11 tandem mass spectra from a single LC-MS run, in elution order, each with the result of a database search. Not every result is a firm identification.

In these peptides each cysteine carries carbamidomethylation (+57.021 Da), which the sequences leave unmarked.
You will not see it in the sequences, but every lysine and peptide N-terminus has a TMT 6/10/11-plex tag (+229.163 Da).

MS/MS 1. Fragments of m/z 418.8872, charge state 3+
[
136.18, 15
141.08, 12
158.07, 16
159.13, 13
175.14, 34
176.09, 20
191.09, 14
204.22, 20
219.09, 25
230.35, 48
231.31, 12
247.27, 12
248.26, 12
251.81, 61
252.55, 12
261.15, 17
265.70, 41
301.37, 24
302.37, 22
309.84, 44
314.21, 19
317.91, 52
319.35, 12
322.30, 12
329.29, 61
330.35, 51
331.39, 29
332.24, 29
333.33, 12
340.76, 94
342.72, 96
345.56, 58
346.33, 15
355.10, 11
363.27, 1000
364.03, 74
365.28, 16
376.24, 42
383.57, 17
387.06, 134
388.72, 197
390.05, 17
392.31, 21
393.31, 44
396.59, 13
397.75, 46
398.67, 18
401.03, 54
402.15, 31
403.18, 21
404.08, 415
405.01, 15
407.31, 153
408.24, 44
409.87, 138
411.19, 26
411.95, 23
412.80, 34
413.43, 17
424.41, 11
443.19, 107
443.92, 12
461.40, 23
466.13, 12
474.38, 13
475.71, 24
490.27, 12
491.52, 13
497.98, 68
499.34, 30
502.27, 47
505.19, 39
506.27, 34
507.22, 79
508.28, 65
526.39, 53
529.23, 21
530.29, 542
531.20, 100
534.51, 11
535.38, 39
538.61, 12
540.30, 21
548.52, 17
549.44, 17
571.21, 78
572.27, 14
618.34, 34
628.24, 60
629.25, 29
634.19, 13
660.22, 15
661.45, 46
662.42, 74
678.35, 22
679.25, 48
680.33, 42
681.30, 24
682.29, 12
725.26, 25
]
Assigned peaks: none
Plausible peptides: no confident match

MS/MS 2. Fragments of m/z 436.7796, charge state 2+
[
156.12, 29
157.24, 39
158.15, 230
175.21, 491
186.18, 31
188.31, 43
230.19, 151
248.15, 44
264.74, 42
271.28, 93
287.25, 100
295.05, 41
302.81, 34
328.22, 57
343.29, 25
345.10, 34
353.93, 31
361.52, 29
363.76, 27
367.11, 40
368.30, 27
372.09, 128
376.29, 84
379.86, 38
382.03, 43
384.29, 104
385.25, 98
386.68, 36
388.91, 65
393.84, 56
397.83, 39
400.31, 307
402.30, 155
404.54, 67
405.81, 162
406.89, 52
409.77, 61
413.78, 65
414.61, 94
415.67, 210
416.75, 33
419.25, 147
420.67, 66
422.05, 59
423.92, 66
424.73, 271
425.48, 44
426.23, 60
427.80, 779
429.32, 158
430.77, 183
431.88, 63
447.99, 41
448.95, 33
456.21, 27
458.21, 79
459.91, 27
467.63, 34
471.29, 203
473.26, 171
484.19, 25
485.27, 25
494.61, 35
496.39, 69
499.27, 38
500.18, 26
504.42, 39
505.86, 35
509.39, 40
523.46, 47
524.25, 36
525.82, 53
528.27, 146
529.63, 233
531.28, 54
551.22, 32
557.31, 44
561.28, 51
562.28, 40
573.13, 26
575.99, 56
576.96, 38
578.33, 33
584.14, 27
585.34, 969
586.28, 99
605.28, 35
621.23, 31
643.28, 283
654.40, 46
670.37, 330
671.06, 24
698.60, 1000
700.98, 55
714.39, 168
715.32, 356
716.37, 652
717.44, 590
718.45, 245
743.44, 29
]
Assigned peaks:
b5 585.34
prec-H2O++ 427.80
y1 175.21
b2 400.31
y1-NH3 158.15
b3 471.29
y5 473.26
y4 402.30
b4 528.27
b1 287.25
y2-NH3 271.28
y3-NH3 328.22
Plausible peptides: {"GIAGGLR": 0.85}
Explained intensity: 30%; Bonds covered: 6 of 6; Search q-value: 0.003; From protein: Uncharacterized protein (PAPYR_921, A0ABQ8UT47)

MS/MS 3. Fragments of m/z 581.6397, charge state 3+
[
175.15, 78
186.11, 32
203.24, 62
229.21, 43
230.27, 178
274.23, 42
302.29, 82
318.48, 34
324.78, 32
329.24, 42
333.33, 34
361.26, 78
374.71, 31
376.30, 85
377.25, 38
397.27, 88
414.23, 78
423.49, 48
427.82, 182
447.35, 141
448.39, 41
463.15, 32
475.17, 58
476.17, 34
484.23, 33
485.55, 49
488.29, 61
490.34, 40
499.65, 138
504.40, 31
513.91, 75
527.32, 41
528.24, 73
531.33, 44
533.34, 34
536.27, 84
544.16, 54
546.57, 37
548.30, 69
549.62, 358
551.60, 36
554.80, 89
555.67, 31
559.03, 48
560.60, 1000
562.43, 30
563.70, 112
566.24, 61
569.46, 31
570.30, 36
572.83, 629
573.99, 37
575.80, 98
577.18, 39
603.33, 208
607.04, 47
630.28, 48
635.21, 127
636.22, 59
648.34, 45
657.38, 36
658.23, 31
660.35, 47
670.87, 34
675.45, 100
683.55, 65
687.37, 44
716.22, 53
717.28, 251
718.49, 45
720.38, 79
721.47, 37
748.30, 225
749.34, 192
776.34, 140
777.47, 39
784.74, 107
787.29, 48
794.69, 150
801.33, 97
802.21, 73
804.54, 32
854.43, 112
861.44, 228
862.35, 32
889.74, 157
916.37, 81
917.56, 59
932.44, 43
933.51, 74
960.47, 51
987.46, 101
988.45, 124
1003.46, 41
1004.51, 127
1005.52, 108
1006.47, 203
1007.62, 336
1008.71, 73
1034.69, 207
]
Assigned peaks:
y6 717.28
a5 748.30
y7++ 427.82
b5 776.34
y7 854.43
b12++ 784.74
prec-H2O+++ 575.80
y1 175.15
y5 660.35
y4 531.33
b3 577.18
b5 iso1 777.47
Plausible peptides: {"FAEAQLHGEQVER": 0.99}
Explained intensity: 14%; Bonds covered: 7 of 12; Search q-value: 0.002; From protein: Kinesin-related protein 13 (PAPYR_7814, A0ABQ8UJ99)

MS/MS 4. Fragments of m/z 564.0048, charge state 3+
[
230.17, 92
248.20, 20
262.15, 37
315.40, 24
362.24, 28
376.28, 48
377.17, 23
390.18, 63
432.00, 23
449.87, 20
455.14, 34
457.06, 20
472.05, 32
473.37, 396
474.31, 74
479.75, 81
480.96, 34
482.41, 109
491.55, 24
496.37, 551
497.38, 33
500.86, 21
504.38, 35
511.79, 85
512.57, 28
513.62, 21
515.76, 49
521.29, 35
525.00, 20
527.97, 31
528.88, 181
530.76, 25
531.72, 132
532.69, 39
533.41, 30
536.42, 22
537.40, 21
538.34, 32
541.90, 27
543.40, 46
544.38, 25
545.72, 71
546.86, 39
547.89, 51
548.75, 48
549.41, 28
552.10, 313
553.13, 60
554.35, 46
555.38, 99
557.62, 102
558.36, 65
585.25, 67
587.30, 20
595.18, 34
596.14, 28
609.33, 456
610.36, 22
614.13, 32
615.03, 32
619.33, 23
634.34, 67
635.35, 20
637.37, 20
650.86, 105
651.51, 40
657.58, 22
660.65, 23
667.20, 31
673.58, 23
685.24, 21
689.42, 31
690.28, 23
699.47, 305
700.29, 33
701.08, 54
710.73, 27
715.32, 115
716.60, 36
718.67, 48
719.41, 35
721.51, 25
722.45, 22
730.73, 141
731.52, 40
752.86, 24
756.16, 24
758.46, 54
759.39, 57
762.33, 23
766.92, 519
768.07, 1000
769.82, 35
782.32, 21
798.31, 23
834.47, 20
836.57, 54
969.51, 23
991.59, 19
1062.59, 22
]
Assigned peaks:
b4++ 496.37
b6++ 609.33
y2 473.37
y4 699.47
y5++ 528.88
y7++ 650.86
y2 iso1 474.31
b3 634.34
b1 390.18
y1 376.28
b2 521.29
y4 iso1 700.29
a1 362.24
b3 iso1 635.35
b4 991.59
Plausible peptides: {"CMIKPEPK": 0.95}
Explained intensity: 32%; Bonds covered: 6 of 7; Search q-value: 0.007; From protein: Replication protein A subunit (PAPYR_1678, A0ABQ8UX76)

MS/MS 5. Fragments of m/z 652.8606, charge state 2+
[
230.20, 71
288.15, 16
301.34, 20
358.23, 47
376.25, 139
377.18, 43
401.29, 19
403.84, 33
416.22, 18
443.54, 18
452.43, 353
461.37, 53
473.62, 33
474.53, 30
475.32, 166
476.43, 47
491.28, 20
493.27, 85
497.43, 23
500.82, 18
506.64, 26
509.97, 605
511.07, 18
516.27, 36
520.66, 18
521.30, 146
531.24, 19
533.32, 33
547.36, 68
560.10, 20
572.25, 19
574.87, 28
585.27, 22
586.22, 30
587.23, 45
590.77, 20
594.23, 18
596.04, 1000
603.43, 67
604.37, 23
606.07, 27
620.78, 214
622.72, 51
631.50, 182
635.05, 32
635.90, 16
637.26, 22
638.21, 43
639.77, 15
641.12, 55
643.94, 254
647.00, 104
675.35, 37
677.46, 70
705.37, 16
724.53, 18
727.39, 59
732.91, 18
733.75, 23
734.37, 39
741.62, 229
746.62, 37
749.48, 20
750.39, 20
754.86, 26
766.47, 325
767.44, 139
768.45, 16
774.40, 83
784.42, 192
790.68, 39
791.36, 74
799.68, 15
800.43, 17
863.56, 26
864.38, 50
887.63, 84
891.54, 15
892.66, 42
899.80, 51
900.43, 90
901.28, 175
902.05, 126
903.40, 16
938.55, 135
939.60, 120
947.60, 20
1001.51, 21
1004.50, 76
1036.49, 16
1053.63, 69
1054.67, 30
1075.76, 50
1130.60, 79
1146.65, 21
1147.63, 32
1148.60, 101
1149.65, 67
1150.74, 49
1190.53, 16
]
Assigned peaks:
prec-H2O++ 643.94
y7 784.42
b3 521.30
a3 493.27
b7 887.63
b6 774.40
b9 1130.60
y9 1004.50
b2 358.23
b5 675.35
b8 1001.51
b1 301.34
y4 531.24
Plausible peptides: {"AGYPGVLNER": 0.85}
Explained intensity: 15%; Bonds covered: 8 of 9; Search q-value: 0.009; From protein: AmmeMemoRadiSam system protein A (PAPYR_6084, A0ABQ8UG85)

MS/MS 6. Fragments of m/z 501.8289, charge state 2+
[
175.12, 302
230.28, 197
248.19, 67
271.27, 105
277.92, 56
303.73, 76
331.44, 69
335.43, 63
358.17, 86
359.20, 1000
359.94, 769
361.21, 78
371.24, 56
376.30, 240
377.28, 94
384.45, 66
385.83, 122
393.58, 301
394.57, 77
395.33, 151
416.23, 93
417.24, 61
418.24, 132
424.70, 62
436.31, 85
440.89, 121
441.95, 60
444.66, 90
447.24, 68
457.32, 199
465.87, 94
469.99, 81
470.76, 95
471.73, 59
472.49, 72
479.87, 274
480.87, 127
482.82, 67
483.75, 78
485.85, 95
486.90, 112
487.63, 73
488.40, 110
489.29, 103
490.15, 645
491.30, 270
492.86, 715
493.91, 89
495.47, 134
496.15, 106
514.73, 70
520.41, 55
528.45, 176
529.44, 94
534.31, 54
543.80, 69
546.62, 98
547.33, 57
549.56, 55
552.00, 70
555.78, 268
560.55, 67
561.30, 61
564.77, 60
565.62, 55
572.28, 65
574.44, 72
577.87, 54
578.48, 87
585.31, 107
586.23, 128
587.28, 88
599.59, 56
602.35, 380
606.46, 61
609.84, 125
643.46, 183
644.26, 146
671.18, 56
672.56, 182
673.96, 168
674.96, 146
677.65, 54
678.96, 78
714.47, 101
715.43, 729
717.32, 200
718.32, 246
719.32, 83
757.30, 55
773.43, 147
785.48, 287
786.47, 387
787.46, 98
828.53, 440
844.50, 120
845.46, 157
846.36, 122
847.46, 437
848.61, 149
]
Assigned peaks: none
Plausible peptides: no confident match

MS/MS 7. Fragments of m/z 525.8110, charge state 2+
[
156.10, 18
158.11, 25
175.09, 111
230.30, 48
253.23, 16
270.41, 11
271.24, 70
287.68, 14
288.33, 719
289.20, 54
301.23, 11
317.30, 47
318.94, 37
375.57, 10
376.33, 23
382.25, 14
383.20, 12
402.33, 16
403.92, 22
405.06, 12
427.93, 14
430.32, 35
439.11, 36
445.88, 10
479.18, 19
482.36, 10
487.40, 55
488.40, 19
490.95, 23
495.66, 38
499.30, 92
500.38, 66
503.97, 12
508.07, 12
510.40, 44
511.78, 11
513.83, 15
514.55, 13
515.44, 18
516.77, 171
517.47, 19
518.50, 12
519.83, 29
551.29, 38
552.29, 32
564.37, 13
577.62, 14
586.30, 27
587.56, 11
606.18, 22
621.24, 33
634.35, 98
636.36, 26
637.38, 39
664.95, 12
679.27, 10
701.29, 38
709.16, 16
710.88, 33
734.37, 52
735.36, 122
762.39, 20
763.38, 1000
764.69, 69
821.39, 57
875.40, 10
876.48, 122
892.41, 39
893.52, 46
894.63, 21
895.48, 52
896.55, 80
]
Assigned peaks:
b5 763.38
y2 288.33
prec-H2O++ 516.77
a5 735.36
b6 876.48
y1 175.09
b4 634.35
y2-NH3 271.24
b3 487.40
y6 734.37
b1 317.30
b2 430.32
y5 621.24
y1-NH3 158.11
b3 iso1 488.40
Plausible peptides: {"SLGFELR": 0.85}
Explained intensity: 63%; Bonds covered: 6 of 6; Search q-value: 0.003; From protein: Ribosomal RNA-processing protein 8 (PAPYR_6033, A0ABQ8UG42)

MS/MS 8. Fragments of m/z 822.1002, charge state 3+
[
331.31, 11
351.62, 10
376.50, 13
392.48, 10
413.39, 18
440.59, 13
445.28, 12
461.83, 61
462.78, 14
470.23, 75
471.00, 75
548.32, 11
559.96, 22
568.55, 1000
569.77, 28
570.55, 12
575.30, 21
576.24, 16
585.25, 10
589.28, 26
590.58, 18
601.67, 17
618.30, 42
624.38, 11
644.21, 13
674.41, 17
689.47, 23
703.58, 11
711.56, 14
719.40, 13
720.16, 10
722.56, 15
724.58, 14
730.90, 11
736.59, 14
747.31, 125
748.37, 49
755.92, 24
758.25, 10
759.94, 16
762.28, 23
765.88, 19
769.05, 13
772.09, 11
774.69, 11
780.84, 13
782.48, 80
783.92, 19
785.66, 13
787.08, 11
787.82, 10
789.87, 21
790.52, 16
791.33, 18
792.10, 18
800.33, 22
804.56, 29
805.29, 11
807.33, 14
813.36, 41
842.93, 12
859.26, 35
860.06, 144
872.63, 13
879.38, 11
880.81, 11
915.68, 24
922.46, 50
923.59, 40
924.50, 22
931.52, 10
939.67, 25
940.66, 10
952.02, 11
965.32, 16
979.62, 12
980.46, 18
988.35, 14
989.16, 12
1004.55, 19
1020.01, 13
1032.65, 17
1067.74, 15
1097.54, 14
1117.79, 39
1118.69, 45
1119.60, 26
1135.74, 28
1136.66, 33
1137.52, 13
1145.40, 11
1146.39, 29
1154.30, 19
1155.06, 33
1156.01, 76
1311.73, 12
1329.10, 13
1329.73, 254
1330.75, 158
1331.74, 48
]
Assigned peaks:
y10++ 568.55
b10 1329.73
b10 iso1 1330.75
b5 747.31
b5 iso1 748.37
y10-NH3 1118.69
b4 618.30
b19-H2O++ 1136.66
y10 1135.74
y5 589.28
y10-NH3 iso1 1119.60
y8 939.67
y8 iso1 940.66
Plausible peptides: {"TASEEPCLPDPVPPRPLFGR": 0.98}
Explained intensity: 49%; Bonds covered: 5 of 19; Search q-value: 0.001; From protein: Uncharacterized protein (PAPYR_3539, A0ABQ8ULU6)

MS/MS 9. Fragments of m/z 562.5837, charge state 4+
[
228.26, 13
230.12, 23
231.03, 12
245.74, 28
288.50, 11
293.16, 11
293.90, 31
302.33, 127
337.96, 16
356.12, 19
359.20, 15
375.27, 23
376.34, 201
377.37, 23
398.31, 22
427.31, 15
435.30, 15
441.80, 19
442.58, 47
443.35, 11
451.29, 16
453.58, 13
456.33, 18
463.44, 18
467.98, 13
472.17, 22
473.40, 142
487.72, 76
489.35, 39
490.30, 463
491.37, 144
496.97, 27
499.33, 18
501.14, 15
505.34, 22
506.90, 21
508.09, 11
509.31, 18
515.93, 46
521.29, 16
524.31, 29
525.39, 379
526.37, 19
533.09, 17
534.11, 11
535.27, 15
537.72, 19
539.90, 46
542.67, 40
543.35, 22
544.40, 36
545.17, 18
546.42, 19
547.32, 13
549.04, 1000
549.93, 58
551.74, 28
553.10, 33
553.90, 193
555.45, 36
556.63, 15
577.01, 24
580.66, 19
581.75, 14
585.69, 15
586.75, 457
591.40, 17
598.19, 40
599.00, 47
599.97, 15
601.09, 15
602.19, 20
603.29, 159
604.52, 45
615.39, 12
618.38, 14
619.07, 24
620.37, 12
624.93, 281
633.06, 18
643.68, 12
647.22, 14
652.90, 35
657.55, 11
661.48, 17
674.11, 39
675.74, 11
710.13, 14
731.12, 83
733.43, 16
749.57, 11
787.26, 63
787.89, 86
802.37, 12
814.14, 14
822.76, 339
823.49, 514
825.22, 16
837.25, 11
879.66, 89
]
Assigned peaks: none
Plausible peptides: no confident match

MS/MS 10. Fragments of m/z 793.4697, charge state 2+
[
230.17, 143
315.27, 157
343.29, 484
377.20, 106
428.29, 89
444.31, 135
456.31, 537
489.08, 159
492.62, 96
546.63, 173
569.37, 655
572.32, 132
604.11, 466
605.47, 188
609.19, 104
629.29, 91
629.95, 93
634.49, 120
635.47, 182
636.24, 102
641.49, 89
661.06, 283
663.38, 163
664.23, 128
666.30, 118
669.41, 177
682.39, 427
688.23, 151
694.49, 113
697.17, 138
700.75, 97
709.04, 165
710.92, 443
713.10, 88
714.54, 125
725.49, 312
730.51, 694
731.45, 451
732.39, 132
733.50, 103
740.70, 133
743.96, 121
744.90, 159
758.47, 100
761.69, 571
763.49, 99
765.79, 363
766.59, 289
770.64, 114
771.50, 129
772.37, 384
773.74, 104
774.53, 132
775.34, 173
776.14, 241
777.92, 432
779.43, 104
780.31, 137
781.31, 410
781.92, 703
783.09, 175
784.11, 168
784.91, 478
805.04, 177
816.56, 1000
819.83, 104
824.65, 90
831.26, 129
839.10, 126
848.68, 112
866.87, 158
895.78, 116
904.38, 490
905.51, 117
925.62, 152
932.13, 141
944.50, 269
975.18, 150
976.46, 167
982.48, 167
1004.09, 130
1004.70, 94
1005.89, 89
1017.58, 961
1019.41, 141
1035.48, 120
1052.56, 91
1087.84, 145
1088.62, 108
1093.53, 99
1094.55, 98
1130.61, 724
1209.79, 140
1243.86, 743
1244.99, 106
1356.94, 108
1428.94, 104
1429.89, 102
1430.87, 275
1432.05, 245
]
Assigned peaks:
y9 1017.58
y11 1243.86
y10 1130.61
b3 569.37
b2 456.31
y8 904.38
b1 343.29
b4 682.39
a1 315.27
b9 1209.79
y8 iso1 905.51
b6 895.78
y11 iso1 1244.99
y3 377.20
b5-H2O 763.49
a2 428.29
Plausible peptides: {"LLIIVNANEMAR": 0.90}
Explained intensity: 26%; Bonds covered: 6 of 11; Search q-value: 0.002; From protein: DNA polymerase (PAPYR_2300, A0ABQ8UT51)

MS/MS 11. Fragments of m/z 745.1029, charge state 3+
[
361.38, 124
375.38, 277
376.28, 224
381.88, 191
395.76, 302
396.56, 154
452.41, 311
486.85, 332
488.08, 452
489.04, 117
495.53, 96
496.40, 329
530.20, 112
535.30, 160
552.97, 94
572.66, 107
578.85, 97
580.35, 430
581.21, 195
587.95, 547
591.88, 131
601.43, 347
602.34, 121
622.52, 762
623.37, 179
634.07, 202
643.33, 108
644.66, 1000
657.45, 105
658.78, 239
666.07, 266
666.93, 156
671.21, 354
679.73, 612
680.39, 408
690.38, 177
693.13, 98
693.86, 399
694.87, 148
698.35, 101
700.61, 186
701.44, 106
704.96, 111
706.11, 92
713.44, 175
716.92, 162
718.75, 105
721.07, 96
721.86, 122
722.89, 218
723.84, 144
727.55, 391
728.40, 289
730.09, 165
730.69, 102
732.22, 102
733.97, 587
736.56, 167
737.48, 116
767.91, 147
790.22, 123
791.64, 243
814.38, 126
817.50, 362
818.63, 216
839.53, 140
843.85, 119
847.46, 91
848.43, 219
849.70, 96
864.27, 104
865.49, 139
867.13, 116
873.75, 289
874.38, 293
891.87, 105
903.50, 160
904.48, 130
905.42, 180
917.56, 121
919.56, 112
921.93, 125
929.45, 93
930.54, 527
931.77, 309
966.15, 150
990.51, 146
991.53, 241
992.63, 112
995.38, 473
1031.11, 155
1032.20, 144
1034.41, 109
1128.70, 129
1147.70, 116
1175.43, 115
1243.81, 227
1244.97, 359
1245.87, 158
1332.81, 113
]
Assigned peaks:
y11++ 622.52
b16++ 930.54
y4 488.08
b4 580.35
b12++ 693.86
y5 601.43
b7++ 452.41
b6++ 395.76
b15++ 873.75
y3 375.38
y12++ 666.07
y11 1243.81
b4 iso1 581.21
y6 700.61
b7 903.50
b8 990.51
y5 iso1 602.34
y4 iso1 489.04
y6 iso1 701.44
y7 847.46
Plausible peptides: {"HAAAPILSPIDAFVLLEAR": 0.85}
Explained intensity: 27%; Bonds covered: 9 of 18; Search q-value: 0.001; From protein: Cytoplasmic dynein 2 heavy chain 1 (PAPYR_7166, A0ABQ8UF30)

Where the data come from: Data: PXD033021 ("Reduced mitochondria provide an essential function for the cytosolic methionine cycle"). Sampled organism(s): Paratrimastix pyriformis. The study maps the subcellular proteome of the free-living anaerobic flagellate Paratrimastix pyriformis, which has reduced mitochondria, using LOPIT. Differential centrifugation fractions were TMT-labelled, pooled into one multiplex and split into high-pH reversed-phase fractions, to assign proteins to organelles including those of one-carbon folate metabolism. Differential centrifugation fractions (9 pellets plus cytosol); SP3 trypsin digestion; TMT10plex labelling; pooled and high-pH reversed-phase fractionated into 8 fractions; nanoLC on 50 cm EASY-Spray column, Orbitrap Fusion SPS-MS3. Sample conditions: material: cells; tmt channels: differential centrifugation subcellular fractions (LOPIT). enzyme=trypsin. How were the spectra acquired? On Orbitrap Fusion, using CID. Fragments were measured at unit resolution, so match them within 0.5 m/z.